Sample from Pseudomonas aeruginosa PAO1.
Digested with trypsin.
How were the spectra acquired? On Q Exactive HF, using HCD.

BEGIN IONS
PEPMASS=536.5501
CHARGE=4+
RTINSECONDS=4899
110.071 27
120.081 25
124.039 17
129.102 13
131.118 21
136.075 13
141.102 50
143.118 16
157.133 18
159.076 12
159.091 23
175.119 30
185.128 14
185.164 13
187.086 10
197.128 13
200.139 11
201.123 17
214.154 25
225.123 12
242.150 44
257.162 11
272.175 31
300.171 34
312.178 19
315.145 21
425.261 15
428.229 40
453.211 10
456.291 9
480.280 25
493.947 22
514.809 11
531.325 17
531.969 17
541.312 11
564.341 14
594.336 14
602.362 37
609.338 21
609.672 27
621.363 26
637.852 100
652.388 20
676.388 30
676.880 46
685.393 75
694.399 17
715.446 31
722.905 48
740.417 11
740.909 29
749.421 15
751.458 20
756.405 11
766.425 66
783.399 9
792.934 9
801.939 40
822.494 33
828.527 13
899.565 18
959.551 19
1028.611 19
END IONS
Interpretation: IWQIASGISDIHAVNIIHR
Confidence: 0.99
Chemical formula: C97H155N29O26; Precursor mass error: +0.7 ppm; Share of listed intensity explained: 58%; Bonds covered: 15 of 18; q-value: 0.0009; Species: Pseudomonas aeruginosa; Residues whose order the peaks leave open: I1-W2, D10-I11, N15-I16
Marked peaks: 175.119: y1, 312.178: y2, 425.261: y3, 652.388: y5, 751.458: y6, 822.494: y7, 959.551: y8, 480.280: y8^2+, 594.336: y10^2+, 637.852: y11^2+, 694.399: y12^2+, 722.905: y13^2+, 766.425: y14^2+, 801.939: y15^2+, 300.171: b2, 428.229: b3, 541.312: b4, 756.405: b7, 685.393: y12-H2O^2+, 792.934: y15-H2O^2+, 272.175: a2, 157.133: int(IA-CO), 159.076: int(AS), 185.128: int(IA), 201.123: int(IS), 214.154: int(QI-CO), 242.150: int(QI), 315.145: int(WQ), 453.211: int(SDIH), 110.071: immonium H, 159.091: immonium W